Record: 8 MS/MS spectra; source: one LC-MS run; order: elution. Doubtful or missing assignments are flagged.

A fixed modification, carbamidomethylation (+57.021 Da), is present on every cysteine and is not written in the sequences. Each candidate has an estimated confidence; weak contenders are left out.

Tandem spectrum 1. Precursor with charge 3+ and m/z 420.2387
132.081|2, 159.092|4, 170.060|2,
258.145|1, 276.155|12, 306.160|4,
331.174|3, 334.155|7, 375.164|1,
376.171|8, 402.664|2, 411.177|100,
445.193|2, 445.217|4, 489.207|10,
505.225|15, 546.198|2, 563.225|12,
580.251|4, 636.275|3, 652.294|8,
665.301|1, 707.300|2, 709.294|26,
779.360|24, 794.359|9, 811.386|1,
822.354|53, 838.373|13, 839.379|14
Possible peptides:
#1 GISKLELNEQK (60%)
Assigned peaks: b3 at 258.145

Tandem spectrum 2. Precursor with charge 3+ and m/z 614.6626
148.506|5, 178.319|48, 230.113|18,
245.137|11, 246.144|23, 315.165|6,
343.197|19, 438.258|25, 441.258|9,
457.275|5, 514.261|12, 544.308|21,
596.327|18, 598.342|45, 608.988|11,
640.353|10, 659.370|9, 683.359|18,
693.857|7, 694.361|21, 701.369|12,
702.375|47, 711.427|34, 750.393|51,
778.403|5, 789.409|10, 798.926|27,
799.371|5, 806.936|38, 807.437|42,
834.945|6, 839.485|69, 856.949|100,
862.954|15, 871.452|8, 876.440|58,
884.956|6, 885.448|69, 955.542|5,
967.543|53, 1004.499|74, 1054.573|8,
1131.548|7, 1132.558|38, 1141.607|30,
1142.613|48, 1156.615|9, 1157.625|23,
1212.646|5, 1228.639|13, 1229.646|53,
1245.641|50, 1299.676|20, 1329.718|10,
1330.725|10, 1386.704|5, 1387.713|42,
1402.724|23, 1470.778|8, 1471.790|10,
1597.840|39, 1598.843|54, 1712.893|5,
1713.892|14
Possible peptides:
#1 TQLPSASSSQQLKPQNK (99%)
Molecular formula: C77H132N24O28 | Mass error: +0.9 ppm
Assigned peaks: b2 at 230.113; z2 at 245.137; z2+H at 246.144; b3 at 343.197; c4 at 457.275; c5 at 544.308; z5 at 598.342; parent-NH3+++ at 608.988; z13++ at 693.857; c7-H at 701.369; c7 at 702.375; z6 at 711.427; y14++ at 750.393; c8 at 789.409; z15++ at 798.926; y15++ at 806.936; y15++ isotope at 807.437; z7 at 839.485; c16++ at 856.949; z16++ at 862.954; c9 at 876.440; z8 at 967.543; c10 at 1004.499; z9 at 1054.573; c11-H at 1131.548; c11 at 1132.558; z10 at 1141.607; z10+H at 1142.613; y10 at 1157.625; z11+H at 1229.646; c12 at 1245.641; z12 at 1299.676; z13 at 1386.704; z13+H at 1387.713; y13 at 1402.724; c14 at 1470.778; c14 isotope at 1471.790; c15-H at 1597.840; c15 at 1598.843; c16 at 1712.893

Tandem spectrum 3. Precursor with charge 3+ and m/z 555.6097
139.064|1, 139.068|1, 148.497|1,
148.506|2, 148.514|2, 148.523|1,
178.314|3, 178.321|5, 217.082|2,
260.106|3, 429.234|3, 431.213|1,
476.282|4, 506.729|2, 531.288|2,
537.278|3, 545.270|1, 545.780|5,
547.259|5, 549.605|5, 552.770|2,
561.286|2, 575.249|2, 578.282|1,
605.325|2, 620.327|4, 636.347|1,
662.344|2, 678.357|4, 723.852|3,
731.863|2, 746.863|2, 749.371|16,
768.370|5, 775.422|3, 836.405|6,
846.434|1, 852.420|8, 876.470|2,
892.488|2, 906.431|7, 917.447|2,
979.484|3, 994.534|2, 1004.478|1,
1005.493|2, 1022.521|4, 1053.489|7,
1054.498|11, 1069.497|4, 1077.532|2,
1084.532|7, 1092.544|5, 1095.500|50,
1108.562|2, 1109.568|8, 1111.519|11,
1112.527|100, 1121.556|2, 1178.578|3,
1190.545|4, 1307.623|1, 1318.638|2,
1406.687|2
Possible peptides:
#1 TTQKEGSSWVGEVEK (99%)
Molecular formula: C71H113N19O27 | Mass error: +1.2 ppm
Assigned peaks: c4 at 476.282; z5 at 545.270; parent-H2O+++ at 549.605; b10++ at 552.770; y5 at 561.286; c5 at 605.325; c6 at 662.344; z13++ at 723.852; y13++ at 731.863; c7 at 749.371; c14++ at 768.370; c8 at 836.405; y7 at 846.434; z8 at 917.447; z9 at 1004.478; z9+H at 1005.493; c10 at 1121.556; c11 at 1178.578; z11 at 1190.545; c12 at 1307.623; z12 at 1318.638; c13 at 1406.687
Probably mixed in: SETLFANAQK, charge 2, m/z 554.79; its peaks: b2 at 217.082; b4 at 431.213; y5 at 531.288; b5 at 578.282; y6 at 678.357; y8 at 892.488

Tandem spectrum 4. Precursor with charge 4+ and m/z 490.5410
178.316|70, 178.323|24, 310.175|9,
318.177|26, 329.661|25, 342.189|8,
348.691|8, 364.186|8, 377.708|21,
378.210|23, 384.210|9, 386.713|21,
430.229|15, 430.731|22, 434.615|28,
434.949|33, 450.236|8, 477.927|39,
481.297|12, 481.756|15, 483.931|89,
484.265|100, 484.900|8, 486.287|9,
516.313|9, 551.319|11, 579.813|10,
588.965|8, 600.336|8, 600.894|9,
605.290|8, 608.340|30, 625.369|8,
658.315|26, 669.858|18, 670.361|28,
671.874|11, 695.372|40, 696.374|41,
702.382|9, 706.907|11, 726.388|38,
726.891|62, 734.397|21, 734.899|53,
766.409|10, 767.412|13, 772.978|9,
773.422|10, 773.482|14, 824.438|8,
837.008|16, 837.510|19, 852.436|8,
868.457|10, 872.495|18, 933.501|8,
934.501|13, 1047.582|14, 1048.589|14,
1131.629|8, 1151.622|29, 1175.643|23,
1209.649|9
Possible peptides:
#1 AKKPKPPILNLTPEQER (90%)
Molecular formula: C88H151N25O25 | Mass error: +1.8 ppm
Assigned peaks: y5++ at 329.661; b12+++ at 434.615; b12+++ isotope at 434.949; parent-NH3++++ at 486.287; b11++ at 600.894; y5 at 658.315; y12-NH3++ at 695.372; c14++ at 772.978; c14++ isotope at 773.482; c15++ at 837.008; c15++ isotope at 837.510; z15++ at 872.495
Probably mixed in: KDGVVTTASGLQYK, charge 3, m/z 489.60; its peaks: y2 at 310.175; y4 at 551.319; b6 at 600.336; y5 at 608.340; y7 at 766.409

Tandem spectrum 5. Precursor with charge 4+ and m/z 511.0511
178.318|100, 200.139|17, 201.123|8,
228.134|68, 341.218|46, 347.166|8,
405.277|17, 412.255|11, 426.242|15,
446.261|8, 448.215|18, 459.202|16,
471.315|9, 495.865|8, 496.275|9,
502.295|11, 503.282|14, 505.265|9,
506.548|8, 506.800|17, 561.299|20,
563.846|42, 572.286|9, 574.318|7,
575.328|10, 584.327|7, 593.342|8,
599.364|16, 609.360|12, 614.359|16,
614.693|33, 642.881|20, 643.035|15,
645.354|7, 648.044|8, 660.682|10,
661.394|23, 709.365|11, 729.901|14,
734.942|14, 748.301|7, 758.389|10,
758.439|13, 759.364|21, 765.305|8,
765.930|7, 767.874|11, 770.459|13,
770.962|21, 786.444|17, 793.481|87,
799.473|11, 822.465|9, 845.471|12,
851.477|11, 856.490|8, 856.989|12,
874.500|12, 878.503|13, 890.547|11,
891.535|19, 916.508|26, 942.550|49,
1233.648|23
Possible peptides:
#1 VTLDGAALSAYPGKPLALKR (99%)
Molecular formula: C93H157N25O26 | Mass error: +1.0 ppm
Assigned peaks: y3-NH3++ at 200.139; b2 at 201.123; z7++ at 405.277; c4 at 446.261; z4 at 471.315; c5 at 503.282; parent-H2O++++ at 506.548; parent-H2O++++ isotope at 506.800; z10++ at 563.846; c6 at 574.318; z11++ at 599.364; y18+++ at 614.359; y18+++ isotope at 614.693; z12++ at 642.881; c7 at 645.354; y19+++ at 648.044; c15++ at 729.901; z14++ at 734.942; c8 at 758.439; z15++ at 770.459; z15++ isotope at 770.962; c16++ at 786.444; c9 at 845.471; z17++ at 856.490; z17++ isotope at 856.989; c18++ at 878.503; c10 at 916.508; c19++ at 942.550; c13 at 1233.648

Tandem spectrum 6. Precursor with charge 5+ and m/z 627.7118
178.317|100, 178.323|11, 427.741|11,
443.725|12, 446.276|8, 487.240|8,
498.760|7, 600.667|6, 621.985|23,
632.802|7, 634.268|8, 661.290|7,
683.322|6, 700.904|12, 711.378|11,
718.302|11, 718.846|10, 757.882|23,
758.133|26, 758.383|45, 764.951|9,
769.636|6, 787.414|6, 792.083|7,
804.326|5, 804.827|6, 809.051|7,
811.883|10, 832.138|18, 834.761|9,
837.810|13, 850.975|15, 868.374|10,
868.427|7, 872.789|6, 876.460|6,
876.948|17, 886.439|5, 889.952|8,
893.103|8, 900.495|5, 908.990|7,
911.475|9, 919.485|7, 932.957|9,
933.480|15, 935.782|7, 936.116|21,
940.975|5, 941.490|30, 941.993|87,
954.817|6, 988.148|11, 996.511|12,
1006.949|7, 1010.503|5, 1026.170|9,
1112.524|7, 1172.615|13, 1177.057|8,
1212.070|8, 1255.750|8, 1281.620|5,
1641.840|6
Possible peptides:
#1 CPMDIEWAKDGDDGKLYIVQARPETVK (90%)
Molecular formula: C137H216N36O44S2 | Mass error: +0.4 ppm
Assigned peaks: c5 at 634.268; z12++ at 700.904; y19+++ at 711.378; c12++ at 718.302; z13++ at 764.951; c14++ at 804.326; c14++ isotope at 804.827; z22+++ at 834.761; z15++ at 850.975; c15++ at 868.374; c24+++ at 935.782; c24+++ isotope at 936.116; c19++ at 1112.524; c21++ at 1212.070

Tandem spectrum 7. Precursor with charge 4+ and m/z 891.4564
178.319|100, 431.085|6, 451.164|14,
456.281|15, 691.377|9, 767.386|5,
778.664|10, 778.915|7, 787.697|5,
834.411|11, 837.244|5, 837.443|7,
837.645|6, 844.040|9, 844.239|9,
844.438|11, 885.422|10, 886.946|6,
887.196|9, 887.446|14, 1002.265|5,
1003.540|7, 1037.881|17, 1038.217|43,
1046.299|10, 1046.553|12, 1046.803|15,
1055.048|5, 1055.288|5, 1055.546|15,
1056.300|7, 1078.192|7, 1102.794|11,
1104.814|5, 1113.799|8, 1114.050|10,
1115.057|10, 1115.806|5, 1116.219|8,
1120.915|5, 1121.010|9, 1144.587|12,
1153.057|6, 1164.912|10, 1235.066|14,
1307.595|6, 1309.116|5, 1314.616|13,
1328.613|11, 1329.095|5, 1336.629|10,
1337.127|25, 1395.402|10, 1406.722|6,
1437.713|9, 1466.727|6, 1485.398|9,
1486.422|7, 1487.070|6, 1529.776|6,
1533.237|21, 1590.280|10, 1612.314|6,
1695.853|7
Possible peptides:
#1 DLPYKGGILSAEHVQQTEMAIM(ox)ADNFATLALAK (35%)
#2 DLPYKGGILSAEHVQQTEM(ox)AIMADNFATLALAK (25%)
Assigned peaks, assuming the first: c6 at 691.377; parent-H2O++++ at 886.946; parent-NH3++++ at 887.196; parent-NH3++++ isotope at 887.446; y10-NH3 at 1046.553; b30+++ at 1078.192; z32+++ at 1144.587; z29++ at 1529.776; c28++ at 1533.237

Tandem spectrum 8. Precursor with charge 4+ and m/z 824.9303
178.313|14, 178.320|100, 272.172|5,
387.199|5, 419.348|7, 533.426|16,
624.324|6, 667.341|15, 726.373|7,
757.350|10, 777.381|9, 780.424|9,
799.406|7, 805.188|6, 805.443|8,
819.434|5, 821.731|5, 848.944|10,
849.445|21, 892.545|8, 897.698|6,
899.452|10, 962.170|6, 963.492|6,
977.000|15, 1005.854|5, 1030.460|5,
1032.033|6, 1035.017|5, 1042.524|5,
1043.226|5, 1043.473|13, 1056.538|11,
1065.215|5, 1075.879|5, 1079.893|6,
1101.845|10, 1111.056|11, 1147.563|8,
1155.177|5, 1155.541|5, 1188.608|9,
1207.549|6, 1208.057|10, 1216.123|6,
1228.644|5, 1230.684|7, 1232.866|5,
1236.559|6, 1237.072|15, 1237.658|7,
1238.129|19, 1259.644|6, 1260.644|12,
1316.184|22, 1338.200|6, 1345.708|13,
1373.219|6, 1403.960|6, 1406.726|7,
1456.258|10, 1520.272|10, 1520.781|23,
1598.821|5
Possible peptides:
#1 SYQGTLLLISHDRDFLDAVVDNIAHVEQK (90%)
Molecular formula: C146H230N40O47 | Mass error: +2.5 ppm
Assigned peaks: z5 at 624.324; c6 at 667.341; c7 at 780.424; y15++ at 849.445; z17++ at 977.000; c18++ at 1032.033; y18++ at 1042.524; c28+++ at 1056.538; z28+++ at 1065.215; y19++ at 1111.056; c21++ at 1188.608; c11 at 1230.684; z22++ at 1259.644; z23++ at 1316.184; c12 at 1345.708; c27++ at 1520.272; c27++ isotope at 1520.781

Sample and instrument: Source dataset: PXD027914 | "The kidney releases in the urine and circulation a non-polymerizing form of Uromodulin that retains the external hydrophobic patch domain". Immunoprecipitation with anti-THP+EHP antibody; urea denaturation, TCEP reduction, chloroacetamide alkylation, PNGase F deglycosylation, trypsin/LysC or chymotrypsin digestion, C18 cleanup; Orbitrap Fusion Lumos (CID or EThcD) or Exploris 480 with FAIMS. Experimental condition: organism: Homo sapiens; method: Orbitrap Fusion Lumos, trypsin digest, EThcD. Enzymatic digestion was performed using trypsin. Fragmentation mode: EThcD.